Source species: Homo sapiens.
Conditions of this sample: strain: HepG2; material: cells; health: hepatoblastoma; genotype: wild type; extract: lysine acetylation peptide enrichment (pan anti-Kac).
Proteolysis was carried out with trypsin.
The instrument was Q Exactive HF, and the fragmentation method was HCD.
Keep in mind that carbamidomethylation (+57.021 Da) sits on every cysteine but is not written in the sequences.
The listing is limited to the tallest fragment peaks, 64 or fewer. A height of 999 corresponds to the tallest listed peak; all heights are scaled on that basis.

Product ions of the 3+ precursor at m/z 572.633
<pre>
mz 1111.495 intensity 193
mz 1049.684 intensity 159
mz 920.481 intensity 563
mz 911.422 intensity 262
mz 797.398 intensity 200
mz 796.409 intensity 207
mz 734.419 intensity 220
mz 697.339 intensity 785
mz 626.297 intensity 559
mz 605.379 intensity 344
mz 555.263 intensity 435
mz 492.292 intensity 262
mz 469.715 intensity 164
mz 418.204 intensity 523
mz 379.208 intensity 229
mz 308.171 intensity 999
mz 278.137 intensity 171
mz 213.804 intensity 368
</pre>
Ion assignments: 418.204 -> y3 +QDR | 555.263 -> y4 +H | 278.137 -> y4^2+ | 626.297 -> y5 +A | 697.339 -> y6 +A | 796.409 -> y7 +V | 911.422 -> y8 +D | 1111.495 -> y10 +EA | 308.171 -> b2 +K(+42.01)H | 379.208 -> b3 +A | 492.292 -> b4 +L | 605.379 -> b5 +L | 734.419 -> b6 +E | 920.481 -> b8 +AD
Leading candidate: K(+42.01)HALLEADVAAHQDR (almost certain, 98%)
Modified residues: acetylation on K1; Share of listed intensity explained: 87%; Neutral mass: 1714.877 Da